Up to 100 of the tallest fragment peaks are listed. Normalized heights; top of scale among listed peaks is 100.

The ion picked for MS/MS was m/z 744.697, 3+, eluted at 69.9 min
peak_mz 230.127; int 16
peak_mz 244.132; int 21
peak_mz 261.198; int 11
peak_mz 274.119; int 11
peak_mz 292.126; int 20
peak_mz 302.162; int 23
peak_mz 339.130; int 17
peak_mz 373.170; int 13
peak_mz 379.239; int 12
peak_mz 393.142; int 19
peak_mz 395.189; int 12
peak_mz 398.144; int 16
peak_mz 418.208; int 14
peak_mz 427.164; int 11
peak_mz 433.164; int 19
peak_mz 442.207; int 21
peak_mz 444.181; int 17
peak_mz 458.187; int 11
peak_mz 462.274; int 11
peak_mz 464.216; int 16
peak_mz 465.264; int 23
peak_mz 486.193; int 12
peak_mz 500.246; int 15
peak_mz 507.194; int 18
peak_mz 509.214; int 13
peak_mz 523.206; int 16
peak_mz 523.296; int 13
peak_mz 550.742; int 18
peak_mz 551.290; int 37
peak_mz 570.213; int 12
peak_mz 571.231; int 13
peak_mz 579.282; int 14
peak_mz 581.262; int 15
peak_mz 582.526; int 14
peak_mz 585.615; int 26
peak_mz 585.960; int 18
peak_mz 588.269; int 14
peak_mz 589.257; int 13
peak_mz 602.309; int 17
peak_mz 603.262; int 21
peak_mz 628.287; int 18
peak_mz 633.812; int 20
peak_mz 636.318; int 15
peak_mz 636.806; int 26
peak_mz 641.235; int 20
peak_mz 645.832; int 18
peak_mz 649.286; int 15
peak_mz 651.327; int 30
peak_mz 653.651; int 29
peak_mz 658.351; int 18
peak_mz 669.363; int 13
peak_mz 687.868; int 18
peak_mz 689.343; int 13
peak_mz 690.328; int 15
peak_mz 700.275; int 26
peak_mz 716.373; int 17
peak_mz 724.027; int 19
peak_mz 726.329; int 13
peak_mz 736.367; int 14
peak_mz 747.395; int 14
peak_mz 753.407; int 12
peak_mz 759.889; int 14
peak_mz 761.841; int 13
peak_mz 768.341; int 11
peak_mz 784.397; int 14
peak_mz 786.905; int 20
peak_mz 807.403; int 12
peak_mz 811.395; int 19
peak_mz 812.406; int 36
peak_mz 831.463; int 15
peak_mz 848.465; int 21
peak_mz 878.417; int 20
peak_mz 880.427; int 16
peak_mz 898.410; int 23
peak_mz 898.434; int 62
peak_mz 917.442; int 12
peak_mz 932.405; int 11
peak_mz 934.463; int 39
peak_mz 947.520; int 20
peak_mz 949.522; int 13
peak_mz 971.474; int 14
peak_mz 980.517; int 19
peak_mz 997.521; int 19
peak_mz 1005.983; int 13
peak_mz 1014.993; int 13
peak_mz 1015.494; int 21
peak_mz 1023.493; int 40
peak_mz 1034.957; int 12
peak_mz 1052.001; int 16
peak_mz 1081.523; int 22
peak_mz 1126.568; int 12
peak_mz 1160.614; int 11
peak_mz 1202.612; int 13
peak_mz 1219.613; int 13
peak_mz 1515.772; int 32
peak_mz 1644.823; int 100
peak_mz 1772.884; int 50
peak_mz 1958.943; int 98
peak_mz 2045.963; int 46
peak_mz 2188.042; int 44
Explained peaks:
| m/z | ion |
|---|---|
| 244.132 | y2-NH3 |
| 274.119 | b2 |
| 458.187 | int. QEAE |
| 571.231 | b4-NH3 |
| 658.351 | y11++ |
| 700.275 | b5-NH3 |
| 878.417 | y15-NH3++ |
| 971.474 | y16-NH3++ |
| 1014.993 | y17-NH3++ |
| 1015.494 | y17-NH3++ 13C |
| 1023.493 | y17++ |
| 1034.957 | b17-NH3++ |
| 1515.772 | y13 |
| 1644.823 | y14 |
| 1772.884 | y15 |
| 1958.943 | y16 |
| 2045.963 | y17 |
Possible sequences:
#1 WSWQEAEVTTYKEVYANK - 90%
Modified residues: none; Share of listed intensity explained: 27%; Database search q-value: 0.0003; Protein match: TonB-dependent siderophore receptor (Fjoh_2280, A5FHK7); Observed mass: 2231.069 Da; Residues the ladder does not order: A6-E7, V8-K18

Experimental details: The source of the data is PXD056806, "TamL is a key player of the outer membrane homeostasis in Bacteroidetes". The sample derives from Flavobacterium johnsoniae. The sample: medium: CYE medium. Protein cleavage by trypsin. Measured on timsTOF Pro.